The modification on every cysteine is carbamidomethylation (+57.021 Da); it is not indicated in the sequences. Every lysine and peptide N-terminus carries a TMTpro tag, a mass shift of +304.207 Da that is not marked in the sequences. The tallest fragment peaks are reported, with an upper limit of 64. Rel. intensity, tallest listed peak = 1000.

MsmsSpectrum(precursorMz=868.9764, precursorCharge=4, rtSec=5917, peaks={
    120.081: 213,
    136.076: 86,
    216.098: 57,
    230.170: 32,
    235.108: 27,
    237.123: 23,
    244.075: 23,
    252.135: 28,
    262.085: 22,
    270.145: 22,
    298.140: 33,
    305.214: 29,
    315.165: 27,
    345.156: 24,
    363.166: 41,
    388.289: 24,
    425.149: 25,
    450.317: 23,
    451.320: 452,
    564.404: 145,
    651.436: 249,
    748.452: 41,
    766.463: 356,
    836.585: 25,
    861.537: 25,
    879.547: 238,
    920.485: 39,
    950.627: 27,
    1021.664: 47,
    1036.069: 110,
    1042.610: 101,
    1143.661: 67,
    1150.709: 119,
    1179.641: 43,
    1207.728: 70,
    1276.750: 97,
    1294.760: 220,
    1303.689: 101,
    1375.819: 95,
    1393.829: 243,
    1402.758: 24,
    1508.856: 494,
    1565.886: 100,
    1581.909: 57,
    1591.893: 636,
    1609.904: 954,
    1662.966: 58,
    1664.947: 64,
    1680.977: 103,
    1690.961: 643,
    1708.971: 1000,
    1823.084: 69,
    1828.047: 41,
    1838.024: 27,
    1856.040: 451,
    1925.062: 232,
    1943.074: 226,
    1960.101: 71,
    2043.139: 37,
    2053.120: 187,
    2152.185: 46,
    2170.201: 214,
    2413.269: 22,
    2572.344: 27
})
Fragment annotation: 451.320 y1+; 564.404 y2+; 651.436 y3+; 766.463 y4+; 879.547 y5+; 1042.610 y6+; 1143.661 y7+; 1303.689 y8+; 1402.758 y9+; 836.585 b2+; 950.627 b3+; 1021.664 b4+; 1150.709 b5+; 1207.728 b6+; 1294.760 b7+; 1393.829 b8+; 1508.856 b9+; 1609.904 b10+; 1708.971 b11+; 1856.040 b12+; 1943.074 b13+; 1036.069 b14++; 2170.201 b15+; 748.452 y4-H2O+; 861.537 y5-H2O+; 1276.750 b7-H2O+; 1375.819 b8-H2O+; 1591.893 b10-H2O+; 1690.961 b11-H2O+; 1838.024 b12-H2O+; 1925.062 b13-H2O+; 2053.120 b14-H2O+; 2152.185 b15-H2O+; 2413.269 b17-H2O+; 1581.909 a10+; 1680.977 a11+; 1828.047 a12+; 216.098 internal SQ; 235.108 internal FS; 244.075 internal CT-H2O; 262.085 internal CT; 315.165 internal SQV; 345.156 internal FSQ-H2O; 363.166 internal FSQ; 425.149 internal CTY; 120.081 imm(F); 136.076 imm(Y); 305.214 whole tag
Proposed sequence: KVNAEGSVDTVFSQVCTYLDSLK [confident]
Modifications: only the fixed ones
Calculated mass: 3471.8741 Da
Precursor mass error: +0.7 ppm
Explained intensity: 93%
Bonds covered: 21 of 22
Observed mass: 3471.876 Da
Order taken from the database: K1-V2

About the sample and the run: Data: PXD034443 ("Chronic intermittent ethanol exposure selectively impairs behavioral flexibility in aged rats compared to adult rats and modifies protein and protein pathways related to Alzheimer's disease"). The sample was obtained from Rattus norvegicus. Conditions of this sample: material: hippocampus; time: young adult (8 weeks old at start); tmt mix: ethanol gavage and water gavage rats; fraction: 15. The proteins had been digested by trypsin. The measurements were made on Q Exactive HF.